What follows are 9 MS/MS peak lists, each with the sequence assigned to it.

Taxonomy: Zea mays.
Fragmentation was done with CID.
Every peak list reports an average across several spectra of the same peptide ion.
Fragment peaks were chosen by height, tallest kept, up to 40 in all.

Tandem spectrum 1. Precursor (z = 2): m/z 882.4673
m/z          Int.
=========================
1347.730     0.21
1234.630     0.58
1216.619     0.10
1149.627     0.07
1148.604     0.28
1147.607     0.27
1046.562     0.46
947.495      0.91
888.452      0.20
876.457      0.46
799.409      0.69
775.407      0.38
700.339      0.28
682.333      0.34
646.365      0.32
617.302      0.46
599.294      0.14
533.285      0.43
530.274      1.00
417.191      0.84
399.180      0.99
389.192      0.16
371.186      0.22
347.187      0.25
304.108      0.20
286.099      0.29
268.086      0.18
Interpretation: (+42.01)-SSSIISTVATELSVAEK [0.99]
Fragment annotation:
530.27 → b5
399.18 → b4-H2O
947.50 → y9
417.19 → b4
799.41 → b8-H2O
1234.63 → y12
617.30 → b6
876.46 → y8
1046.56 → y10
533.29 → y5
775.41 → y7
646.37 → y6
286.10 → b3-H2O
700.34 → b7-H2O
1148.60 → y11+i
1147.61 → y11
347.19 → y3
1347.73 → y13
304.11 → b3
888.45 → b9
389.19 → a4
599.29 → b6-H2O
1216.62 → y12-H2O

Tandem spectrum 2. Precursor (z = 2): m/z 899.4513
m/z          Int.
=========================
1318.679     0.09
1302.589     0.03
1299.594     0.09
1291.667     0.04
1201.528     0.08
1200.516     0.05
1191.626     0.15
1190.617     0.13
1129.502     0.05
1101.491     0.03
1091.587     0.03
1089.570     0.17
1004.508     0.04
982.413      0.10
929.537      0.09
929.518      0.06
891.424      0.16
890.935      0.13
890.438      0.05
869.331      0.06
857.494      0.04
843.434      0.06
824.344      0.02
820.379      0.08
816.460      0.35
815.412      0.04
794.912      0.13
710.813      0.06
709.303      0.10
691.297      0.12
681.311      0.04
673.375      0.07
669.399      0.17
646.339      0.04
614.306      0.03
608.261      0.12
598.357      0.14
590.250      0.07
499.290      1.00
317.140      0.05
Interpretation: TGGTYQTC(+57.02)IFAVPGVAR [0.99]
Fragment annotation:
499.29 → y5
816.46 → y8
669.40 → y7
1089.57 → y10
1191.63 → y11+i
598.36 → y6
1190.62 → y11
608.26 → b6
691.30 → b7-H2O
982.41 → b9
709.30 → b7
1318.68 → y12
1299.59 → b12
929.54 → y9
590.25 → b6-H2O
869.33 → b8
317.14 → b4
890.44 → p-H2O(2+)
1200.52 → b11
681.31 → a7

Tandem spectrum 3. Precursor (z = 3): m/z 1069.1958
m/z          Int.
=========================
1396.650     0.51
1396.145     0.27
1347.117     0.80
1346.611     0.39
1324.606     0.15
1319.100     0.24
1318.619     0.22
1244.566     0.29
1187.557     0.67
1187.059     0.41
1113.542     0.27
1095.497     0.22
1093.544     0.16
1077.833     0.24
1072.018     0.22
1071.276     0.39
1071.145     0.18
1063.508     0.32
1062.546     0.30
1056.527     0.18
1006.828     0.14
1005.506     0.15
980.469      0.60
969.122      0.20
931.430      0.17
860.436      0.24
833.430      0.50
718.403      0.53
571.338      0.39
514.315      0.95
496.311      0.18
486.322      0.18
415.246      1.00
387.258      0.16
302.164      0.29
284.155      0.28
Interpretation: STLIVGFDPYTDKPALYQTDPSGTFSAWK [0.90]
Fragment annotation:
415.25 → b4
514.32 → b5
1347.12 → y24(2+)+i
1187.56 → y21(2+)+i
980.47 → y9
718.40 → b7
1396.65 → y25(2+)+i
833.43 → b8
1187.06 → y21(2+)
571.34 → b6
1346.61 → y24(2+)
1063.51 → p-NH3(3+)
302.16 → b3
1244.57 → y22(2+)
284.16 → b3-H2O
1396.15 → y25(2+)
1113.54 → b20(2+)
1095.50 → y10
486.32 → a5
496.31 → b5-H2O
1093.54 → b10
387.26 → a4
1005.51 → b18(2+)
1324.61 → y12

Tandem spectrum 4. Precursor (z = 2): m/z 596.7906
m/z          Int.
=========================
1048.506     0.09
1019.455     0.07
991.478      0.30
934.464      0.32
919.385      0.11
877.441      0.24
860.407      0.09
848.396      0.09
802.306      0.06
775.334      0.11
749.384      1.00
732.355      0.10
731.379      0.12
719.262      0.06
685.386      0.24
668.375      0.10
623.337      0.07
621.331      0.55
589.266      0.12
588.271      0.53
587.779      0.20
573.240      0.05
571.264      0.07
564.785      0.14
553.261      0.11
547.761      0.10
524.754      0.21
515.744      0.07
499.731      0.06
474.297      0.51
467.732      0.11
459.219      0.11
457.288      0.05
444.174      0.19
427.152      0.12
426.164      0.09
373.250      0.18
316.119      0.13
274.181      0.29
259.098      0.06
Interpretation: SGGGGQQM(+15.99)TVVR [0.99]
Fragment annotation:
749.38 → y6
621.33 → y5
588.27 → p-NH3(2+)
474.30 → y4
934.46 → y8
991.48 → y9
274.18 → y2
685.39 → y6-CH4SO
877.44 → y7
524.75 → y10(2+)
587.78 → p-H2O(2+)
444.17 → b6
373.25 → y3
564.79 → p-CH4SO(2+)
316.12 → b5
427.15 → b6-NH3
731.38 → y6-H2O
919.39 → b10
459.22 → y8-NH3(2+)
553.26 → y11(2+)
467.73 → y8(2+)
732.36 → y6-NH3
1048.51 → y10
860.41 → y7-NH3
426.16 → b6-H2O
515.74 → y10-H2O(2+)
259.10 → b4
719.26 → b8
802.31 → b9-H2O

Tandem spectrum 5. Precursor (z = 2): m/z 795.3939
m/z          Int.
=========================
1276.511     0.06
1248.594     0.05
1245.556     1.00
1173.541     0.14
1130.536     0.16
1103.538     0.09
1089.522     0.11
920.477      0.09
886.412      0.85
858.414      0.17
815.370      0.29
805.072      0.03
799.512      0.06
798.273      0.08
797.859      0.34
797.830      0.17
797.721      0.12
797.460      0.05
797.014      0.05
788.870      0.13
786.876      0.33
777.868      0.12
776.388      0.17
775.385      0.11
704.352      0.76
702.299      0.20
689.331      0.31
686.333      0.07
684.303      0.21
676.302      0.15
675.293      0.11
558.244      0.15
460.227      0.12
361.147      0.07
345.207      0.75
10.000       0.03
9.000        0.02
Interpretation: REEASELAPFDPTK [0.90]
Fragment annotation:
1245.56 → b11
886.41 → b8
704.35 → y6
345.21 → y3
786.88 → p-NH3(2+)
815.37 → b7
702.30 → b6
858.41 → a8
1130.54 → b10
558.24 → internal PFDPT
460.23 → y4
775.39 → y7
686.33 → y6-H2O

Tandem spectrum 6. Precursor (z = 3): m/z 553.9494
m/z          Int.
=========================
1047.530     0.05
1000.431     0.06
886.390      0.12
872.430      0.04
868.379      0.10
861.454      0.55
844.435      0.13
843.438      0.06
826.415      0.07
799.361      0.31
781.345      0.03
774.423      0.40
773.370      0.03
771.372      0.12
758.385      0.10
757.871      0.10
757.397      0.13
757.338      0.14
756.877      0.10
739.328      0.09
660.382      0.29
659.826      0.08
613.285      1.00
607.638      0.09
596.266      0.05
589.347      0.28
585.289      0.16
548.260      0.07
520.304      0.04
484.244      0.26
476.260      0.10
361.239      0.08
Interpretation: RTPEEWSNALDTLK [0.99]
Fragment annotation:
613.29 → b5
861.45 → y8
774.42 → y7
799.36 → b6
660.38 → y6
589.35 → y5
484.24 → b4
585.29 → a5
844.44 → y8-NH3
757.40 → y7-NH3
886.39 → b7
771.37 → a6
476.26 → y4
868.38 → b7-H2O
361.24 → y3
548.26 → p-NH3(3+)
843.44 → y8-H2O
1000.43 → b8
1047.53 → y9
781.35 → b6-H2O

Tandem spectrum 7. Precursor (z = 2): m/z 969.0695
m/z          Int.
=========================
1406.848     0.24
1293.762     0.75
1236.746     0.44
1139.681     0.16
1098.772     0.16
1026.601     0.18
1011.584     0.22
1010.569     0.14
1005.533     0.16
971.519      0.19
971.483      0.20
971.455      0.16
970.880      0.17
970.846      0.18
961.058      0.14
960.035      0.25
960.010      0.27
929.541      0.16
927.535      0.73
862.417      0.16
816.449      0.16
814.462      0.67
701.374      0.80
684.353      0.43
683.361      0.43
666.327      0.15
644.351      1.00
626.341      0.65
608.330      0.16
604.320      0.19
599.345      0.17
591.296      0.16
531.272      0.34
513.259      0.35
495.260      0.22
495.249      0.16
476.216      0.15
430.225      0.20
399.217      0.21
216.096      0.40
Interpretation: TNITTLGPLVLPISEQLK [0.99]
Fragment annotation:
644.35 → b6
701.37 → b7
1293.76 → y12
927.54 → y8
814.46 → y7
626.34 → b6-H2O
1236.75 → y11
683.36 → b7-H2O
684.35 → b7-NH3
216.10 → b2
513.26 → b5-H2O
531.27 → b5
960.04 → p-H2O(2+)
1406.85 → y13
430.23 → b4
604.32 → y5
1026.60 → y9
1139.68 → y10
1010.57 → b10

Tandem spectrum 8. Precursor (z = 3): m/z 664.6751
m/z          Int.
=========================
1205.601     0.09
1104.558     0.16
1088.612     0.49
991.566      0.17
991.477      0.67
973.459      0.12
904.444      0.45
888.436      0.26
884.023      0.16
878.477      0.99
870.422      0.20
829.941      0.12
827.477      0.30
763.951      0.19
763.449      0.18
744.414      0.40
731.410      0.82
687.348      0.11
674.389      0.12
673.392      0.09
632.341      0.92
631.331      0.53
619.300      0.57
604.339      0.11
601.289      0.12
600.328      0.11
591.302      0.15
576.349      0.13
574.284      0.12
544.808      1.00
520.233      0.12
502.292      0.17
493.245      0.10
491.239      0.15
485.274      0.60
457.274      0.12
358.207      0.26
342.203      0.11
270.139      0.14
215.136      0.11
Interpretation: QLDYVPATISC(+57.02)LEEVVR [0.99]
Fragment annotation:
991.48 → y8
619.30 → b5
631.33 → y5
904.44 → y7
744.41 → y6
888.44 → b8
870.42 → b8-H2O
502.29 → y4
1104.56 → y9
491.24 → internal LDYV
591.30 → a5
270.14 → internal PAT
601.29 → b5-H2O
520.23 → b4
973.46 → y8-H2O
687.35 → y12(2+)
1205.60 → y10

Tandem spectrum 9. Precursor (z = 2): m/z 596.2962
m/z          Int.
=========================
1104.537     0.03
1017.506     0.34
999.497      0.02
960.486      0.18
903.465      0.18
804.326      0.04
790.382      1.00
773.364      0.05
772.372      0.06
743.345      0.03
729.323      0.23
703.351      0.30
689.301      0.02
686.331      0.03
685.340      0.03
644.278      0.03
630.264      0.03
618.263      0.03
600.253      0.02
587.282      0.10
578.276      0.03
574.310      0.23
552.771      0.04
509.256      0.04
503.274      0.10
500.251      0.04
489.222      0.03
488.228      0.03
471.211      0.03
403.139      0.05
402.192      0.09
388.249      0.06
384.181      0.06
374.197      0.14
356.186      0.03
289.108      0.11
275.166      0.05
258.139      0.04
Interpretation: SSGGLSEADIQK [0.99]
Fragment annotation:
790.38 → y7
1017.51 → y10
703.35 → y6
574.31 → y5
903.47 → y8
960.49 → y9
374.20 → a5
289.11 → b4
587.28 → p-H2O(2+)
503.27 → y4
402.19 → b5
384.18 → b5-H2O
388.25 → y3
772.37 → y7-H2O
275.17 → y2
773.36 → y7-H2O+i
403.14 → internal SEAD
804.33 → b9
552.77 → y11(2+)
509.26 → y10(2+)
500.25 → y10-H2O(2+)
258.14 → y2-NH3
685.34 → y6-H2O
489.22 → b6
686.33 → y6-NH3
471.21 → b6-H2O
1104.54 → y11
618.26 → b7
600.25 → b7-H2O
689.30 → b8
999.50 → y10-H2O